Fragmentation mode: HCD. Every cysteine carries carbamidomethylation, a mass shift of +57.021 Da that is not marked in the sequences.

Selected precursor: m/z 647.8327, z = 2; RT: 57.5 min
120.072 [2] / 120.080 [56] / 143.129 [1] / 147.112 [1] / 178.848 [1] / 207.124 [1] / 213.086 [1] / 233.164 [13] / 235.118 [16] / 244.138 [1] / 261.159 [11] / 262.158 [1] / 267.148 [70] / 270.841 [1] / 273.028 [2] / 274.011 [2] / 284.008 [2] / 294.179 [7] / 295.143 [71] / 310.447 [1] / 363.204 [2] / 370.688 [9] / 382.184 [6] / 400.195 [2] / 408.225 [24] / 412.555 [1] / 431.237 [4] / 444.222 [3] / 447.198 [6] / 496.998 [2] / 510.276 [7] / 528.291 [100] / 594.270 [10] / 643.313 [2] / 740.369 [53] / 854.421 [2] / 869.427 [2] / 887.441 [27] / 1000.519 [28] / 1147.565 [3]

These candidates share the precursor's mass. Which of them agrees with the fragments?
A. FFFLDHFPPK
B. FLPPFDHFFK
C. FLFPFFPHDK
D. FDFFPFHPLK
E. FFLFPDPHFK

Answer: E
b and y ion matches: 5 for A, 4 for B, 6 for C, 1 for D and 12 for E.

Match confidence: very high, 99%
Identified fragments: 147.112 (y1), 294.179 (y2), 431.237 (y3), 528.291 (y4), 643.313 (y5), 740.369 (y6), 370.688 (y6^2), 887.441 (y7), 444.222 (y7^2), 1000.519 (y8), 295.143 (b2), 408.225 (b3), 510.276 (y4-H2O), 869.427 (y7-H2O), 267.148 (a2), 207.124 (int. PH-CO), 213.086 (int. PD), 233.164 (int. FL-CO), 235.118 (int. PH), 261.159 (int. FL), 382.184 (int. PHF), 447.198 (int. PDPH), 120.080 (imm(F))